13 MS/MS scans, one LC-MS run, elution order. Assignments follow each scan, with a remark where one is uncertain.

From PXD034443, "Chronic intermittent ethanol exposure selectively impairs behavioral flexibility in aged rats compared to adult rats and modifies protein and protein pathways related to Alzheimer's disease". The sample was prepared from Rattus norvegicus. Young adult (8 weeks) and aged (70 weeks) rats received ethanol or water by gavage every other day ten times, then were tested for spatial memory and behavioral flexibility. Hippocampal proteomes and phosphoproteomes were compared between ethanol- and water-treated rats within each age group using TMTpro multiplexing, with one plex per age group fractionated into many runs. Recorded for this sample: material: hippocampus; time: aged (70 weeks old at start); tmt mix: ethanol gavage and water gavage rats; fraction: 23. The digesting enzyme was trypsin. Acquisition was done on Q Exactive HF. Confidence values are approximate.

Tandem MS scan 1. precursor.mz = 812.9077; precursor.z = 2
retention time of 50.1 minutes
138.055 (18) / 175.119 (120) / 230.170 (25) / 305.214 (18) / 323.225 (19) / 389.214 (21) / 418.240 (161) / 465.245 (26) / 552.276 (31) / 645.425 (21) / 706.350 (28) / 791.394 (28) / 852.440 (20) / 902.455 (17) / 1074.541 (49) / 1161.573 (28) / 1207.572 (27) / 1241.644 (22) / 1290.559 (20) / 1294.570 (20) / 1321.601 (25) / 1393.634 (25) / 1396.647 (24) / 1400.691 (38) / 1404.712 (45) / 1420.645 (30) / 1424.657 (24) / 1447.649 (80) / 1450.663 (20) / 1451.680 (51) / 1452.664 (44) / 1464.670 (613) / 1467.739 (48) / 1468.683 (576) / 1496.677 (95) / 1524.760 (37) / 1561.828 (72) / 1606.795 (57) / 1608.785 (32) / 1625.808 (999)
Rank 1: (tmtpro)-C(cam)SPGW(ox)LADGSVR (outside chance)
Assignments: y1 +R 175.119, y4 +GSV 418.240, b1 +(tmtpro)-C(cam) 465.245, b2 +S 552.276, b4 +PG 706.350, b8 1207.572, b7-H2O 1074.541, whole tag 305.214

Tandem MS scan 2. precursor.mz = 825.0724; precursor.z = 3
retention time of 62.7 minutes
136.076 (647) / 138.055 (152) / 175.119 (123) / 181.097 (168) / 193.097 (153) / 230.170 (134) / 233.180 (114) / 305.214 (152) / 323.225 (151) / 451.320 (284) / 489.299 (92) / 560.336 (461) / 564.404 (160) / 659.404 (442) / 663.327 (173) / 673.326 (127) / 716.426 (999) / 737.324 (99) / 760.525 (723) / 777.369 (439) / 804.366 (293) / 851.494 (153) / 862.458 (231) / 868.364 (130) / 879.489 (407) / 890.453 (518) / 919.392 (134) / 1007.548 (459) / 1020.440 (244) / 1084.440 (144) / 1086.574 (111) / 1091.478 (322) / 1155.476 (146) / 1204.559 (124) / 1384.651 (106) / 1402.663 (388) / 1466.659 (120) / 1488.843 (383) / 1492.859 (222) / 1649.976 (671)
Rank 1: (tmtpro)-PSAVGYQPTLATDMGTM(ox)QER (probable); alternatively (tmtpro)-PSAVGYQPTLATDM(ox)GTMQER (outside chance)
Localization is not certain.
Modified residues: a TMTpro tag on the N-terminus and oxidation on M17
Error: +0.2 ppm
Assignments, taking the likeliest candidate: y1 +R 175.119, y6 737.324, y7 +M 868.364, y9 +TD 1084.440, y10 +A 1155.476, y13 +PTL 1466.659, b2 +(tmtpro)-PS 489.299, b3 +A 560.336, b4 +V 659.404, b5 +G 716.426, b6 +Y 879.489, b7 +Q 1007.548, y6-CH4SO 673.326, y7-CH4SO 804.366, y8-CH4SO 919.392, y9-CH4SO 1020.440, y10-CH4SO 1091.478, y11-CH4SO 1204.559, y13-CH4SO 1402.663, a6 851.494, immonium Y 136.076, whole tag 305.214

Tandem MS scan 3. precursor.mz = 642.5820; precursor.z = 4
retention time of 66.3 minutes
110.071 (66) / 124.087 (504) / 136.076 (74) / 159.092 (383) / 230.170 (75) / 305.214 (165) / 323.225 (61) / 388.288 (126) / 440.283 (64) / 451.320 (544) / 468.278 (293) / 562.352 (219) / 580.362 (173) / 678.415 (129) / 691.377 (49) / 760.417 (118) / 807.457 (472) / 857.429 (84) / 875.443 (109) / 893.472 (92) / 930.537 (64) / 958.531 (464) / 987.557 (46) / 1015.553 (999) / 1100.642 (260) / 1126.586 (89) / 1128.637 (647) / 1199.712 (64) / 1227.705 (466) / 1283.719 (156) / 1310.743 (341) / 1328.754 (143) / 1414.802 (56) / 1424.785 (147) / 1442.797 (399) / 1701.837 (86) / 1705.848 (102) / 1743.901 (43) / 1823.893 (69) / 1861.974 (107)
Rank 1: (tmtpro)-YPIEHGIITNWDD(-h2o)M(ox)EK(tmtpro) (uncertain); alternatively (tmtpro)-YPIEHGIITNWD(-h2o)DM(ox)EK(tmtpro) (outside chance); alternatively (tmtpro)-YPIEHGIITNWDDM(ox)E(-h2o)K(tmtpro) (outside chance)
Localization is not certain.
Assignments, taking the likeliest candidate: y1 +K(tmtpro) 451.320, y2 +E 580.362, b1 +(tmtpro)-Y 468.278, b3 +PI 678.415, b4 +E 807.457, b8 1227.705, b9 +T 1328.754, b10 +N 1442.797, b12 +WD 1743.901, y2-H2O 562.352, y4-CH4SO 760.417, y5-CH4SO 875.443, b9-H2O 1310.743, b10-H2O 1424.785, b13-NH3 1823.893, a1 440.283, a8 1199.712, a10 1414.802, immonium H 110.071, immonium Y 136.076, immonium W 159.092, whole tag 305.214

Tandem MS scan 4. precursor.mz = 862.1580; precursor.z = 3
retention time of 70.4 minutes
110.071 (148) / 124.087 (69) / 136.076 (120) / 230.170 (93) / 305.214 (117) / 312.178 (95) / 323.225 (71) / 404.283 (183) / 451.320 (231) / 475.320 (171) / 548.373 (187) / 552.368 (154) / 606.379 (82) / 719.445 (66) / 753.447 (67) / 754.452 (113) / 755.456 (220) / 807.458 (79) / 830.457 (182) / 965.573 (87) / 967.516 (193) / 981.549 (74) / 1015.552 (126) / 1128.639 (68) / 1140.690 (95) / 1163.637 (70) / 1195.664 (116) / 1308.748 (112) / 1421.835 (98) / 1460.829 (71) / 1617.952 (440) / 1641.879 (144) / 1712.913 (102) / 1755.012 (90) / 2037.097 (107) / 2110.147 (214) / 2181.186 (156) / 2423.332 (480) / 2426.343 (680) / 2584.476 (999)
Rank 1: (tmtpro)-VAPEEHPVLLTEAPLNPK(tmtpro) with a sodium ion in place of a proton (+21.982 Da); the site is not settled (probable)
Assignments: y1 +K(tmtpro) 451.320, y2 +P 548.373, y8 1195.664, y9 +L 1308.748, y10 +L 1421.835, y12 +PV 1617.952, y13 +H 1755.012, y16 +PEE 2110.147, y17 +A 2181.186, b1 +(tmtpro)-V 404.283, b2 +A 475.320, b5 +PEE 830.457, b6 +H 967.516, b8 +PV 1163.637, b12 1641.879, b13 +A 1712.913, b16 +PLN 2037.097, prec 2584.476, immonium H 110.071, whole tag 305.214

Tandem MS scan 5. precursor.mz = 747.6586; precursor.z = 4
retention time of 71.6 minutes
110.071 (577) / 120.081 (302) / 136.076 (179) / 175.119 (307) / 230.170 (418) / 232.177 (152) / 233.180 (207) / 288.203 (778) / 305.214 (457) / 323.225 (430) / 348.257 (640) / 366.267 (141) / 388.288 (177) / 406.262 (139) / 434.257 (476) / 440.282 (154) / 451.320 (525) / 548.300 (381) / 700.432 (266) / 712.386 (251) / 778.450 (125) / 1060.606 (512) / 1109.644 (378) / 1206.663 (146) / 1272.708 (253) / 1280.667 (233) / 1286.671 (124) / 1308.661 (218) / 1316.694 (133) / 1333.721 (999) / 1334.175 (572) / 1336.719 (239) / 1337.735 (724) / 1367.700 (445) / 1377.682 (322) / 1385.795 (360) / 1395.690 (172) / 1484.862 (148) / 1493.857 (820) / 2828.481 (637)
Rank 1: (tmtpro)-EK(tmtpro)GADYLVTEVENGGSLGSK(tmtpro) and a sodium ion in place of a proton (+21.982 Da), position not fixed by the fragments (uncertain)
Assignments: y1 +K(tmtpro) 451.320, b1 +(tmtpro)-E 434.257, b5 1109.644, b6 +Y 1272.708, b7 +L 1385.795, b8 +V 1484.862, a1 406.262, immonium Y 136.076, whole tag 305.214

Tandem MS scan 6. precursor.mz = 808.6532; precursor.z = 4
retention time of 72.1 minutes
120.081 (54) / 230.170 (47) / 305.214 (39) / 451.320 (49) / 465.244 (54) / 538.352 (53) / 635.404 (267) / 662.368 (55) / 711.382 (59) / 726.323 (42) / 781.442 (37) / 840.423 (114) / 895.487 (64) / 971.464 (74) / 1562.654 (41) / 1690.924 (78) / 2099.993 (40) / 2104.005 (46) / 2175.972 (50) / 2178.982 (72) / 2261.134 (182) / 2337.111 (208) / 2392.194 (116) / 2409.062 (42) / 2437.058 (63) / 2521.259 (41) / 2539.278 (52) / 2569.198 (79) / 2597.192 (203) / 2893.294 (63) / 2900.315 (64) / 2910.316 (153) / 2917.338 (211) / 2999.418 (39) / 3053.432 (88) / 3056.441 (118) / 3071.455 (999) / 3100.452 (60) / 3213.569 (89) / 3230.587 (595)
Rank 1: (tmtpro)-C(cam)VFEMPNENDK(tmtpro)LNDMEPSK(tmtpro) + a sodium ion in place of a proton (+21.982 Da) (site open) (probable)
Protein match: Vesicle-associated membrane protein-associated protein A (Vapa, Q9Z270)
Protein positions: 128-146
Assignments: y1 +K(tmtpro) 451.320, y2 +S 538.352, y3 +P 635.404, y5 +ME 895.487, y14 2261.134, b1 +(tmtpro)-C(cam) 465.244, b3 +VF 711.382, b4 +E 840.423, b5 +M 971.464, b10 1562.654, b14 2337.111, b16 +ME 2597.192, a16 2569.198, immonium F 120.081, whole tag 305.214

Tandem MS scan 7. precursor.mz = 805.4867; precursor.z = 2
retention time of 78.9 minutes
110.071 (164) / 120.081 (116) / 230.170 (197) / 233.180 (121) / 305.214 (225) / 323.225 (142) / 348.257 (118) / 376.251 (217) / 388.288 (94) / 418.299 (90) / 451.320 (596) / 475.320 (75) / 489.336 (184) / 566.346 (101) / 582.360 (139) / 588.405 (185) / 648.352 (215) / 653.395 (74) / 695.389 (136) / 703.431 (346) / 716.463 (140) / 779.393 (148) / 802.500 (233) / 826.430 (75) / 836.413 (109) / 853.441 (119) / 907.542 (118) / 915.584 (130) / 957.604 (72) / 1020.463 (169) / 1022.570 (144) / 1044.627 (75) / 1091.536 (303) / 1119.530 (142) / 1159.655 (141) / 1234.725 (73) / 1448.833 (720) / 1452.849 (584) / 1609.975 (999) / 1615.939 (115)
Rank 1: (tmtpro)-ALVDVLEDK(tmtpro) (favoured); alternatively (tmtpro)-ALVDVIEDK(tmtpro) (outside chance)
These differ only by I and L, which have the same mass.
Assignments, taking the likeliest candidate: y1 +K(tmtpro) 451.320, y2 +D 566.346, y3 +E 695.389, y5 +VL 907.542, y6 +D 1022.570, y8 +LV 1234.725, b1 +(tmtpro)-A 376.251, b2 +L 489.336, b3 +V 588.405, b4 +D 703.431, b5 +V 802.500, b6 +L 915.584, b7 +E 1044.627, b8 +D 1159.655, a1 348.257, prec 1609.975, whole tag 305.214

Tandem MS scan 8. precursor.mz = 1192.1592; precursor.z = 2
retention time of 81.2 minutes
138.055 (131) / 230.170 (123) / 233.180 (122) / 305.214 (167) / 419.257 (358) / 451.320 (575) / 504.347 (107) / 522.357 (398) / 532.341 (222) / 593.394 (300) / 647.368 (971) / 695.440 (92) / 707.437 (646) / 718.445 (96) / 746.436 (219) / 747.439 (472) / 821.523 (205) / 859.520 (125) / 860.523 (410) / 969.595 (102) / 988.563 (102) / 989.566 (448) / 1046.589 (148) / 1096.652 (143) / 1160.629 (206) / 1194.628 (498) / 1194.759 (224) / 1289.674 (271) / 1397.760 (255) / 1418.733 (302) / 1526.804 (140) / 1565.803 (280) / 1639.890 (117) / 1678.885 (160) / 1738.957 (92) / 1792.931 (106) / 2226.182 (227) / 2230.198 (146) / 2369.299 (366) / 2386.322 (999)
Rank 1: (tmtpro)-NIDVLEGNEQFINAAK(tmtpro) (secure)
Modified residues: a TMTpro tag on the N-terminus and a TMTpro tag on K16
Error: -0.1 ppm
Protein match: Trypsin (P00761)
Protein positions: 62-77
Assignments: y1 +K(tmtpro) 451.320, y2 +A 522.357, y3 +A 593.394, y4 +N 707.437, b1 +(tmtpro)-N 419.257, b2 +I 532.341, b3 +D 647.368, b4 +V 746.436, b5 +L 859.520, b6 +E 988.563, a2 504.347, a4 718.445, whole tag 305.214

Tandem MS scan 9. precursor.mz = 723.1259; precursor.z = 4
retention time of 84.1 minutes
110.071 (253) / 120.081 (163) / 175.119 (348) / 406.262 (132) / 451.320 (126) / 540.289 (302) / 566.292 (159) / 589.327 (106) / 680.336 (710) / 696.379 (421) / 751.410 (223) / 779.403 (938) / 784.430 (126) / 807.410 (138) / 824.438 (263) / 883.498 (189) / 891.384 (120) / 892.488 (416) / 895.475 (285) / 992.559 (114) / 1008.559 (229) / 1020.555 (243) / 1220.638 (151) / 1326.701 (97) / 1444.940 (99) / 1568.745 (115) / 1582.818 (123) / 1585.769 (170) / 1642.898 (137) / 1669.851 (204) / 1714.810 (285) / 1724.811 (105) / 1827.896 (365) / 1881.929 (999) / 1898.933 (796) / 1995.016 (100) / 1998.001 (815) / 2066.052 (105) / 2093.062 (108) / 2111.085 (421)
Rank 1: (tmtpro)-TC(cam)NVLVALEQQSPDIAQGVHLDR + a sodium ion in place of a proton (+21.982 Da) (site open) (probable)
Assignments: y1 +R 175.119, y4 +HLD 540.289, y6 +GV 696.379, y7 +Q 824.438, y8 +A 895.475, y9 +I 1008.559, y11 +PD 1220.638, y15 1714.810, y16 +L 1827.896, y17 +A 1898.933, y18 +V 1998.001, y19 +L 2111.085, b1 +(tmtpro)-T 406.262, b2 +C(cam) 566.292, b3 +N 680.336, b4 +V 779.403, b5 +L 892.488, b9 1326.701, b11 +QQ 1582.818, b12 +S 1669.851, b14 +PD 1881.929, b15 +I 1995.016, b16 +A 2066.052, y7-NH3 807.410, y19-H2O 2093.062, a4 751.410, immonium H 110.071

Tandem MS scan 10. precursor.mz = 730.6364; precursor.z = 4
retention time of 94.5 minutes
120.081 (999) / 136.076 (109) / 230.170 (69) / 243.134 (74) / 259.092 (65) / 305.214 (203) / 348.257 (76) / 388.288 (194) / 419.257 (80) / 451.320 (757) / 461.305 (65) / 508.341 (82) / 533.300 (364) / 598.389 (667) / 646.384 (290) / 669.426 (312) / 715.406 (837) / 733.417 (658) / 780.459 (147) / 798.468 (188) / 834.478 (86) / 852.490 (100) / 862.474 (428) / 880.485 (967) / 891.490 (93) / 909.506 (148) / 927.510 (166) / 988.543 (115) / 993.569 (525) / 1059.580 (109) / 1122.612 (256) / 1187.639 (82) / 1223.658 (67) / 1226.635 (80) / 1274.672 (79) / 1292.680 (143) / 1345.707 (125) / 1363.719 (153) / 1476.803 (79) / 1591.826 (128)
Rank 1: (tmtpro)-NNLSFIETS(-h2o)ALDSTNVEEAFK(tmtpro) (uncertain); alternatively (tmtpro)-NNLSFIET(-h2o)SALDSTNVEEAFK(tmtpro) (outside chance)
Localization is not certain.
Protein match: Ras-related protein Rab-11B (Rab11b, O35509)
Protein positions: 146-166
Assignments, taking the likeliest candidate: y1 +K(tmtpro) 451.320, y2 +F 598.389, y3 +A 669.426, y4 +E 798.468, y5 +E 927.510, b1 +(tmtpro)-N 419.257, b2 +N 533.300, b3 +L 646.384, b4 +S 733.417, b5 +F 880.485, b6 +I 993.569, b7 +E 1122.612, b8 +T 1223.658, b9 +S(-h2o) 1292.680, b10 +A 1363.719, b11 +L 1476.803, b12 +D 1591.826, y4-H2O 780.459, y5-H2O 909.506, b4-H2O 715.406, b5-H2O 862.474, b9-H2O 1274.672, b10-H2O 1345.707, a5 852.490, IE internal 243.134, EE internal 259.092, immonium F 120.081, whole tag 305.214

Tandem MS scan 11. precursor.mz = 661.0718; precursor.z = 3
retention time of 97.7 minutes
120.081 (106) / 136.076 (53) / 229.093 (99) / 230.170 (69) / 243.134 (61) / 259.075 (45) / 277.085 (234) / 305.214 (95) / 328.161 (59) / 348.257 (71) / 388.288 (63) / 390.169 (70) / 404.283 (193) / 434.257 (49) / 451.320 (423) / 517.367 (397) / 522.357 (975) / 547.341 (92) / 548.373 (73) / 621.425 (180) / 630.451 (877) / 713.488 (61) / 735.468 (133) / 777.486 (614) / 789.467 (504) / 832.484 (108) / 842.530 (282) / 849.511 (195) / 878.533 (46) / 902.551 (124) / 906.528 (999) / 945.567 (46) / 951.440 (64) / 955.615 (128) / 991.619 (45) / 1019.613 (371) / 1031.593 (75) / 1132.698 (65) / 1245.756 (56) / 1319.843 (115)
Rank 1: (tmtpro)-VLIM(ox)ELINNVAK(tmtpro) (secure)
Modified residues: a TMTpro tag on the N-terminus, oxidation on M4 and a TMTpro tag on K12
Error: -0.1 ppm
Assignments: y1 +K(tmtpro) 451.320, y2 +A 522.357, y3 +V 621.425, y4 +N 735.468, y5 +N 849.511, y11++ 789.467, b1 +(tmtpro)-V 404.283, b2 +L 517.367, b3 +I 630.451, b4 +M(ox) 777.486, b5 +E 906.528, b6 +L 1019.613, b7 +I 1132.698, y5-NH3 832.484, y6-NH3 945.567, b4-CH4SO 713.488, b5-CH4SO 842.530, b6-CH4SO 955.615, a5 878.533, a6 991.619, NN internal 229.093, EL internal 243.134, M(ox)E-H2O internal 259.075, M(ox)E internal 277.085, NNV internal 328.161, IM(ox)E internal 390.169, whole tag 305.214

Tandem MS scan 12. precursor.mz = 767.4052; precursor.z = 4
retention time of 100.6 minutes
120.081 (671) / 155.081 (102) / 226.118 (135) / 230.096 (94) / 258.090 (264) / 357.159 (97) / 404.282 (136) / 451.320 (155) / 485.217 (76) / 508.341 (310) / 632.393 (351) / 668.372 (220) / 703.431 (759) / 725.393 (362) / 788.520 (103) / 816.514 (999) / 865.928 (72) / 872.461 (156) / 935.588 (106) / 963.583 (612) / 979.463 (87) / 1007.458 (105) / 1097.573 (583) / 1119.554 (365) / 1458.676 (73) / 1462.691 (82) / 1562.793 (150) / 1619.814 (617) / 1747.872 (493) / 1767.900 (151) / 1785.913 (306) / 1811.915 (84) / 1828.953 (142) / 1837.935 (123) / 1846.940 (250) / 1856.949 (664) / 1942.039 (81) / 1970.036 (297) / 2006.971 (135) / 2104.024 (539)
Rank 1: not identified

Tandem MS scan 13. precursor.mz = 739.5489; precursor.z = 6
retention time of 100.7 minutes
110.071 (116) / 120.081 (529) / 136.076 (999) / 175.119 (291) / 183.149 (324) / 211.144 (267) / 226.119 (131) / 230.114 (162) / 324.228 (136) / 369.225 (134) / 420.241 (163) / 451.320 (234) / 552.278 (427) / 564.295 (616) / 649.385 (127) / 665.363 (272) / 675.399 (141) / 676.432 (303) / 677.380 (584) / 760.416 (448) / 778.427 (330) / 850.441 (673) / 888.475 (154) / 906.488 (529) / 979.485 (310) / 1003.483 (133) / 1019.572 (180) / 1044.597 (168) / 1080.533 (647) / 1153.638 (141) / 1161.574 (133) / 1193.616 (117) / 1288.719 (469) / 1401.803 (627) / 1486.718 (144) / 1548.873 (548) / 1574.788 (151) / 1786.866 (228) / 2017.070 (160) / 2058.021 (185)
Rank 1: (tmtpro)-N(deam)GSITQIPILTM(ox)PNDDITHPIPDLTGYITEGQIYVDR (uncertain); alternatively (tmtpro)-N(deam)GSITQIP(ox)ILTMPNDDITHPIPDLTGYITEGQIYVDR (outside chance); alternatively (tmtpro)-N(deam)GSITQIPILTMP(ox)NDDITHPIPDLTGYITEGQIYVDR (outside chance); alternatively (tmtpro)-N(deam)GSITQIPILTMPNDDITHP(ox)IPDLTGYITEGQIYVDR (outside chance)
Localization is not certain.
Assignments, taking the likeliest candidate: y1 +R 175.119, y4 +YVD 552.278, y5 +I 665.363, y7 +GQ 850.441, y8 +E 979.485, y9 +T 1080.533, y10 +I 1193.616, b1 +(tmtpro)-N(deam) 420.241, b3 +GS 564.295, b4 +I 677.380, b5 +T 778.427, b6 +Q 906.488, b7 +I 1019.572, b5-H2O 760.416, b6-H2O 888.475, a4 649.385, IP-CO internal 183.149, IP internal 211.144, TQ internal 230.114, IPI internal 324.228, immonium H 110.071, immonium Y 136.076